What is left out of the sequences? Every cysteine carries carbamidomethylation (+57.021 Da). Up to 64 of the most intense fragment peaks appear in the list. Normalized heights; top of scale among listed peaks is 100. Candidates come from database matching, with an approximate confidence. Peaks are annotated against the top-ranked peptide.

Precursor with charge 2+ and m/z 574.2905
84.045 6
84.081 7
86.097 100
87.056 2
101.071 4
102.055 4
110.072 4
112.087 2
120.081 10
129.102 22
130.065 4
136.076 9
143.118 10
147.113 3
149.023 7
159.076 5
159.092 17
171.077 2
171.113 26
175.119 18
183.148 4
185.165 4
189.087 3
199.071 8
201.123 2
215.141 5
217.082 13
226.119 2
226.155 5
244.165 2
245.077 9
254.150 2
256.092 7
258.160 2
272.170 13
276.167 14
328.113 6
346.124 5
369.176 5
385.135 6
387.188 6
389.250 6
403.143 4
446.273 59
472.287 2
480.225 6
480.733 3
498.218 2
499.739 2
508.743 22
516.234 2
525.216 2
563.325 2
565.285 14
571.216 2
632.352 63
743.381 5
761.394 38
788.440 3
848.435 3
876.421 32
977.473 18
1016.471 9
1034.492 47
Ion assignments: 175.119 -> y1 +R; 276.167 -> y2 +T; 389.250 -> y3 +L; 446.273 -> y4 +G; 632.352 -> y5 +W; 761.394 -> y6 +E; 876.421 -> y7 +D; 977.473 -> y8 +T; 1034.492 -> y9 +G; 171.113 -> b2 +LG; 387.188 -> b4 +TD; 516.234 -> b5 +E; 258.160 -> y2-H2O; 743.381 -> y6-H2O; 1016.471 -> y9-H2O; 508.743 -> y9-H2O 2+; 254.150 -> b3-H2O; 369.176 -> b4-H2O; 498.218 -> b5-H2O; 143.118 -> a2; 244.165 -> a3; 565.285 -> p-H2O 2+; 159.076 -> GT internal; 189.087 -> TD-CO internal; 199.071 -> TD-H2O internal; 215.141 -> LT internal; 217.082 -> TD internal; 245.077 -> DE internal; 328.113 -> TDE-H2O internal; 346.124 -> TDE internal; 403.143 -> GTDE internal; 84.045 -> E-H2O immonium; 86.097 -> L/I immonium; 102.055 -> E immonium; 112.087 -> R-NH3 immonium; 159.092 -> W immonium
Top hit: LGTDEWGLTR
Probability correct: 0.99
Modifications: none
Formula: C50H78N14O17
Error: -0.4 ppm
Neutral mass: 1146.566 Da
Order not fixed by the main ion series: none

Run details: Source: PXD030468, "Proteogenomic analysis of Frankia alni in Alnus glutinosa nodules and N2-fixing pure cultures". Experimental condition: organism: Frankia alni; strain: ACN14a. Protease used: trypsin. Measured on Q Exactive HF.